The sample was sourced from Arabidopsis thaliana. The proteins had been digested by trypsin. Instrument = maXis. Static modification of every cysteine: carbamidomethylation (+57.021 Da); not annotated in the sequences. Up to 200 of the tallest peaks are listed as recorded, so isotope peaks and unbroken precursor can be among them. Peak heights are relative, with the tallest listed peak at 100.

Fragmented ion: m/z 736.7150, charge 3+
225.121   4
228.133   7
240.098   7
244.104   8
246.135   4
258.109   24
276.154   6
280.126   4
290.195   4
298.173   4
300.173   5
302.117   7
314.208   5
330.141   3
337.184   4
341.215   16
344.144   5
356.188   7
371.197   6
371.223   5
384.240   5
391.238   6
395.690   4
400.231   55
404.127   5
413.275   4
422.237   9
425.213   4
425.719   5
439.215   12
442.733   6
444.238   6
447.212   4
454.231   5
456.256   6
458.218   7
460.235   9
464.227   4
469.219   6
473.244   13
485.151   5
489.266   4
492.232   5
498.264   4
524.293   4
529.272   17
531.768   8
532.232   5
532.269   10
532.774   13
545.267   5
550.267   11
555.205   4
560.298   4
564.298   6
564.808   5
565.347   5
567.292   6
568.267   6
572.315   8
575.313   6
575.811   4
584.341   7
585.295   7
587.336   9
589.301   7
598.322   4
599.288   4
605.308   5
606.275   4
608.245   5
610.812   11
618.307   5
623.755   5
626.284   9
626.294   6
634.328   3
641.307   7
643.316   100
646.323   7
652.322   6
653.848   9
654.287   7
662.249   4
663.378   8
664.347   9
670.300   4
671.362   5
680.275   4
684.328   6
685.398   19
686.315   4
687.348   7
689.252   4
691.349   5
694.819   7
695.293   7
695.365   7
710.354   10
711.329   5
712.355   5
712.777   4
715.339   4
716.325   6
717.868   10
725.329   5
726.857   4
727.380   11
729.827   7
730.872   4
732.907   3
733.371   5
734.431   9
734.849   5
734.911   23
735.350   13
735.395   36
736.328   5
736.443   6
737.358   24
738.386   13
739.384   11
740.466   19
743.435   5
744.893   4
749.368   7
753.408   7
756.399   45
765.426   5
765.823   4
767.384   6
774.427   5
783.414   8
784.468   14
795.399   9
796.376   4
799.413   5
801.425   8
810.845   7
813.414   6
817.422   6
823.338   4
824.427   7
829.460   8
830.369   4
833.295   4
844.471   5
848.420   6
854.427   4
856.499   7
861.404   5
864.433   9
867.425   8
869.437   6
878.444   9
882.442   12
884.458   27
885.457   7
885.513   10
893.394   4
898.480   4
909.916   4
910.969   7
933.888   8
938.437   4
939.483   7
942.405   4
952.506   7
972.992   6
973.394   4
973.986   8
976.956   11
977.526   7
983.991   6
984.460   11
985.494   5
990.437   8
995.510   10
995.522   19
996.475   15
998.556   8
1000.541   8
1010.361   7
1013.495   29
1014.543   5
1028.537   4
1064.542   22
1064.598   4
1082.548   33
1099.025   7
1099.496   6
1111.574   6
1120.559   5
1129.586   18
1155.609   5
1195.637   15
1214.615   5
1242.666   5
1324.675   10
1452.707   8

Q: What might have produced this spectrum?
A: KFFGSLDSLSIEQINEPQR, secure

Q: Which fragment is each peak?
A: 400.23 y3 +PQR | 529.27 y4 +E | 643.32 y5 +N | 756.40 y6 +I | 884.46 y7 +Q | 442.73 y7++ | 1013.50 y8 +E | 567.29 b5 | 795.40 b7 +LD | 882.44 b8 +S | 995.52 b9 +L | 498.26 b9++ | 1082.55 b10 +S | 1195.64 b11 +I | 598.32 b11++ | 1324.68 b12 +E | 783.41 b14++ +QI | 626.28 y5-NH3 | 738.39 y6-H2O | 867.43 y7-NH3 | 996.48 y8-NH3 | 550.27 b5-NH3 | 864.43 b8-H2O | 1064.54 b10-H2O | 532.77 b10-H2O++ | 717.87 b13-H2O++ | 240.10 EQ-H2O internal | 258.11 EQ internal | 314.21 LSI internal | 454.23 INEP internal | 739.38 y6-H2O isotope | 885.46 y7 isotope
Likely also present: NLLDETVLVNSPR, charge 2, m/z 735.40; its peaks: 228.13 b2 | 473.24 y4 | 572.32 y5 | 685.40 y6 | 784.47 y7 | 885.51 y8 | 1129.59 y10 | 1242.67 y11